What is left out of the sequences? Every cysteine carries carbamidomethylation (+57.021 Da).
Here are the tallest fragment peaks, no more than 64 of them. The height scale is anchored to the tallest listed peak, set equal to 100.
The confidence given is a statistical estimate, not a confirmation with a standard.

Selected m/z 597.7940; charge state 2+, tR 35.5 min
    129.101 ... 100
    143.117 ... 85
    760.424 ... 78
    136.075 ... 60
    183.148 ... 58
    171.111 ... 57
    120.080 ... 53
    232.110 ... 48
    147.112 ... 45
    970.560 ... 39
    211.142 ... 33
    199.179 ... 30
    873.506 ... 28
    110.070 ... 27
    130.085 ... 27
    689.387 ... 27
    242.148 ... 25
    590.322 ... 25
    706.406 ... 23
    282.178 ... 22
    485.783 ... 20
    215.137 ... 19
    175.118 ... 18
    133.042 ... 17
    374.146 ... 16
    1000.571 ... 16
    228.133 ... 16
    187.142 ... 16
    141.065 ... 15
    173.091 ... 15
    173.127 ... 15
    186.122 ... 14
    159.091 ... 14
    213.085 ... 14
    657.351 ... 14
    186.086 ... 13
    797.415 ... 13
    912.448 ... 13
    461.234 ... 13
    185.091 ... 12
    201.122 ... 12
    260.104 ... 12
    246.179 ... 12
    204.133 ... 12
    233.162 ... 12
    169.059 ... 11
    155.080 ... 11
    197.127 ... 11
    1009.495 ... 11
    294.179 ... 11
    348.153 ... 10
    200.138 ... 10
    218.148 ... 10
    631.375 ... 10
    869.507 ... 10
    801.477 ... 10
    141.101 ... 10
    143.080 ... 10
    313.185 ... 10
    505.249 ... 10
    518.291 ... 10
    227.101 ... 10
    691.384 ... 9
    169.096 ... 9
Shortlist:
#1 ANPDFNIEFK, probability 0.90
Precursor error: +1.5 ppm; Matched intensity: 22%; Cleavages seen: 5 of 9; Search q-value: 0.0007; Observed mass: 1193.573 Da; Stretches of unproven order: A1-N2, F5-E8
Peak assignments:
    129.101 ... 100 = y(1)-H2O
    143.117 ... 85 = unknown
    760.424 ... 78 = unknown
    136.075 ... 60 = unknown
    183.148 ... 58 = unknown
    171.111 ... 57 = unknown
    120.080 ... 53 = F immonium
    232.110 ... 48 = unknown
    147.112 ... 45 = y(1)
    970.560 ... 39 = unknown
    211.142 ... 33 = unknown
    199.179 ... 30 = unknown
    873.506 ... 28 = unknown
    110.070 ... 27 = unknown
    130.085 ... 27 = y(1)-NH3
    689.387 ... 27 = unknown
    242.148 ... 25 = unknown
    590.322 ... 25 = unknown
    706.406 ... 23 = unknown
    282.178 ... 22 = unknown
    485.783 ... 20 = unknown
    215.137 ... 19 = unknown
    175.118 ... 18 = unknown
    133.042 ... 17 = unknown
    374.146 ... 16 = unknown
    1000.571 ... 16 = unknown
    228.133 ... 16 = unknown
    187.142 ... 16 = unknown
    141.065 ... 15 = unknown
    173.091 ... 15 = unknown
    173.127 ... 15 = unknown
    186.122 ... 14 = unknown
    159.091 ... 14 = unknown
    213.085 ... 14 = unknown
    657.351 ... 14 = unknown
    186.086 ... 13 = b(2)
    797.415 ... 13 = y(6)
    912.448 ... 13 = y(7)
    461.234 ... 13 = unknown
    185.091 ... 12 = unknown
    201.122 ... 12 = unknown
    260.104 ... 12 = unknown
    246.179 ... 12 = unknown
    204.133 ... 12 = unknown
    233.162 ... 12 = unknown
    169.059 ... 11 = b(2)-NH3
    155.080 ... 11 = unknown
    197.127 ... 11 = unknown
    1009.495 ... 11 = y(8)
    294.179 ... 11 = y(2)
    348.153 ... 10 = unknown
    200.138 ... 10 = unknown
    218.148 ... 10 = unknown
    631.375 ... 10 = unknown
    869.507 ... 10 = unknown
    801.477 ... 10 = unknown
    141.101 ... 10 = unknown
    143.080 ... 10 = unknown
    313.185 ... 10 = unknown
    505.249 ... 10 = y(8)^2
    518.291 ... 10 = y(4)-H2O
    227.101 ... 10 = unknown
    691.384 ... 9 = unknown
    169.096 ... 9 = unknown

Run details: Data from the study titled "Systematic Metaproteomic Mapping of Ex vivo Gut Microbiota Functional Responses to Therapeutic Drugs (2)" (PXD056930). Conditions of this sample: organism: human gut metagenome; material: feces (ex vivo cultured gut microbiota). Digestion: trypsin. How were the spectra acquired? On Orbitrap Exploris 480, using HCD.